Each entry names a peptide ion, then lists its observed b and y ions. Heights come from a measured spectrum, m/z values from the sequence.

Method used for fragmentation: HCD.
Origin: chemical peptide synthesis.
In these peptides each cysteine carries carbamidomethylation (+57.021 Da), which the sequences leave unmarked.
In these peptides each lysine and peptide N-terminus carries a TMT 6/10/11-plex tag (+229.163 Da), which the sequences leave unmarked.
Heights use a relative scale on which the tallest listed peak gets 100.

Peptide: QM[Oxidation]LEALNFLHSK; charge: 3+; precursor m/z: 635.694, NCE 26
  600.367=100 (y3)
  463.308=68 (y2)
  300.687=64 (y3^2)
  721.887=32 (b10^2)
  818.428=27 (b5)
  376.276=23 (y1)
  713.451=23 (y4)
  1045.555=23 (b7)
  1305.707=23 (b9)
  357.229=18 (y4^2)
  1192.623=18 (b8)
  120.081=14 (imm. F)
  430.763=14 (y5^2)
  747.391=14 (b4)
  765.403=14 (b11^2)
  931.512=14 (b6)
  487.785=9 (y6^2)
  579.845=9 (y8^2)
  860.519=9 (y5)
  774.426=5 (y11^2)
  974.562=5 (y6)

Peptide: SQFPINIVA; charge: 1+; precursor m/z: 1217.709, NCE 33
  592.329=100 (b3)
  916.509=65 (b6)
  445.261=53 (b2)
  802.466=45 (b5)
  1029.593=36 (b7)
  1128.661=17 (b8)
  689.382=12 (b4)
  317.202=11 (b1)
  626.387=4 (y6)
  773.456=2 (y7)

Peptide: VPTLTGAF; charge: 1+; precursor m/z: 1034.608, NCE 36
  329.239=100 (b1)
  527.339=23 (b3)
  640.423=15 (b4)
  741.471=10 (b5)
  798.492=9 (b6)
  706.377=8 (y7)
  426.291=5 (b2)
  166.086=4 (y1)
  869.529=4 (b7)
  237.123=3 (y2)
  294.145=2 (y3)
  508.277=2 (y5)

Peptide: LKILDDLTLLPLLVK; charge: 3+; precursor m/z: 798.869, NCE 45
  578.871=100 (b6^2)
  376.276=31 (y1)
  475.344=23 (y2)
  521.357=23 (b5^2)
  588.428=20 (y3)
  798.565=20 (y5)
  635.413=16 (b7^2)
  1156.734=13 (b6)
  701.512=10 (y4)
  685.937=9 (b8^2)
  350.760=8 (b2^2)
  700.512=8 (b2)
  407.302=7 (b3^2)
  463.844=6 (b4^2)
  1041.707=6 (b5)
  343.254=5 (b1)
  813.596=4 (b3)
  1269.818=3 (b7)
  911.649=2 (y6)
  926.680=2 (b4)
  1370.866=2 (b8)
  351.260=1 (y4^2)
  742.479=1 (b9^2)

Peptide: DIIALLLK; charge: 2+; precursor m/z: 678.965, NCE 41
  345.197=100 (b1)
  642.402=83 (b4)
  458.281=66 (b2)
  755.486=60 (b5)
  571.365=56 (b3)
  376.276=54 (y1)
  489.360=39 (y2)
  602.444=31 (y3)
  786.565=29 (y5)
  868.570=27 (b6)
  715.528=23 (y4)
  899.649=14 (y6)
  981.655=7 (b7)
  1012.733=7 (y7)

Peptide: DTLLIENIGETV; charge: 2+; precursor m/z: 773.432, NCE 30
  1028.583=100 (b7)
  785.497=83 (b5)
  672.413=81 (b4)
  219.134=63 (y2)
  914.540=61 (b6)
  1141.667=41 (b8)
  1327.731=26 (b10)
  1198.688=22 (b9)
  559.329=21 (b3)
  518.282=12 (y5)
  345.197=6 (b1)
  118.086=4 (y1)

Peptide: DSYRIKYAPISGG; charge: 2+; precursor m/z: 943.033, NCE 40
  728.422=100 (b8^2)
  692.903=78 (b7^2)
  345.197=61 (b1)
  611.371=47 (b6^2)
  776.948=47 (b9^2)
  770.938=41 (y12^2)
  430.230=39 (y5)
  864.478=33 (b5)
  751.394=32 (b4)
  432.229=29 (b2)
  220.093=27 (y3)
  1384.799=21 (b7)
  133.061=16 (y2)
  1021.588=16 (y8)
  1540.869=16 (y12)
  595.292=14 (b3)
  833.490=11 (b10^2)
  1134.672=11 (y9)
  501.267=9 (y6)

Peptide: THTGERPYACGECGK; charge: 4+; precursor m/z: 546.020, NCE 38
  433.297=100 (y2)
  593.328=65 (y3)
  730.351=55 (b11^2)
  794.872=38 (b12^2)
  621.825=37 (b9^2)
  376.276=27 (y1)
  701.840=23 (b10^2)
  297.168=20 (y3^2)
  586.307=16 (b8^2)
  456.248=10 (b6^2)
  468.277=8 (b2)
  722.370=8 (y4)
  414.886=7 (b9^3)
  779.392=6 (y5)
  217.152=5 (y2^2)
  234.642=5 (b2^2)
  331.218=5 (b1)
  285.166=4 (b3^2)
  391.207=3 (b8^3)
  188.642=2 (y1^2)
  487.237=2 (b11^3)
  504.775=2 (b7^2)
  806.874=2 (y12^2)
  569.324=1 (b3)
  755.389=1 (b5)
  857.398=1 (y13^2)

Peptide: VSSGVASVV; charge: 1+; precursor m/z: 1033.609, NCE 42
  560.324=100 (b4)
  329.239=71 (b1)
  416.271=45 (b2)
  503.303=43 (b3)
  659.393=42 (b5)
  730.430=23 (b6)
  817.462=10 (b7)
  217.155=2 (y2)